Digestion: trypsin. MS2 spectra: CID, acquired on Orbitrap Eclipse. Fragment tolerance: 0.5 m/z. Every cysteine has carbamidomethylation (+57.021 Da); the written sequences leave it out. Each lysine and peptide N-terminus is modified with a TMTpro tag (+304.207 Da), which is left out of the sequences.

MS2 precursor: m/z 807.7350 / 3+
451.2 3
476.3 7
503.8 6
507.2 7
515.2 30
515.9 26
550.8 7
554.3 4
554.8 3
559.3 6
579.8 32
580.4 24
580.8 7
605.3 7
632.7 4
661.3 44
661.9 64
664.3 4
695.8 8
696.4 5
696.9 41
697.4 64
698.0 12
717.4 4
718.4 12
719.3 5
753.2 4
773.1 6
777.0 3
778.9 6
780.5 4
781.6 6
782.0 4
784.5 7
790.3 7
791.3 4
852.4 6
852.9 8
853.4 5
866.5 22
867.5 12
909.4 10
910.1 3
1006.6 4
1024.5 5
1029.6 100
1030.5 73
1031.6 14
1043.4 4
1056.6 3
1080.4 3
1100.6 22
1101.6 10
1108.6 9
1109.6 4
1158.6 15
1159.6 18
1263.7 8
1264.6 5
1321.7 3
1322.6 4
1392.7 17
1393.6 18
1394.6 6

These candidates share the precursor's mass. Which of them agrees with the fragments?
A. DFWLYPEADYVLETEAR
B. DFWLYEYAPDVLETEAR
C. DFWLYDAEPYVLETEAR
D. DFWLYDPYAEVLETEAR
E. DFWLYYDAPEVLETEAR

B fits best. Matched b and y ions stand at 9 for A, 16 for B, 9 for C, 9 for D and 10 for E.

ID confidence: very strong
Peak assignments: y4 = 476.3 | y9^2 = 515.2 | y10^2 = 550.8 | b6^2 = 579.8 | y5 = 605.3 | b7^2 = 661.3 | y12^2 or b8^2 = 696.9 | y6 = 718.4 | y6+i = 719.3 | b11^2 = 852.9 | b4 = 866.5 | b4+i = 867.5 | b12^2 = 909.4 | y9 or b5 = 1029.6 | y10 = 1100.6 | y10+i = 1101.6 | b6 = 1158.6 | y11 = 1263.7 | y11+i = 1264.6 | b7 = 1321.7 | y12 or b8 = 1392.7